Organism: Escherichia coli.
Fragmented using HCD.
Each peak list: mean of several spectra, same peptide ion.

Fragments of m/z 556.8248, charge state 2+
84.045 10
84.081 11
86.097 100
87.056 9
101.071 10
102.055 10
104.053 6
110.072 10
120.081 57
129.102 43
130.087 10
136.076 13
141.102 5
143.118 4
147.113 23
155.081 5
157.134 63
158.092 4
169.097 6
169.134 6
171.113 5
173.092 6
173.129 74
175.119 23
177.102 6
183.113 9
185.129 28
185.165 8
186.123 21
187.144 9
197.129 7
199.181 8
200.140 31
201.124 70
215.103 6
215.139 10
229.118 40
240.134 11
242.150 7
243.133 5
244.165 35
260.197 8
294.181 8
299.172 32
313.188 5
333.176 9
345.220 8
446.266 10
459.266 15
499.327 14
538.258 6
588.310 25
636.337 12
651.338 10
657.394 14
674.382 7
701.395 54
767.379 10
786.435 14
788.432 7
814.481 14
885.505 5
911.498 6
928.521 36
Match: AINIIENGLR (prob. 99%)
Calculated monoisotopic mass: 1111.6350 Da
Source protein: Flagellar secretion chaperone FliS (fliS, P26608)
Location: 61-70
Organism: Escherichia coli
Fragment annotation:
m/z 84.045: imm(E-18)
m/z 86.097: imm(L/I)
m/z 87.056: imm(N)
m/z 102.055: imm(E)
m/z 157.134: a2
m/z 158.092: y1-17
m/z 175.119: y1
m/z 185.129: b2
m/z 299.172: b3
m/z 459.266: y4
m/z 588.310: y5
m/z 701.395: y6
m/z 814.481: y7
m/z 911.498: y8-17
m/z 928.521: y8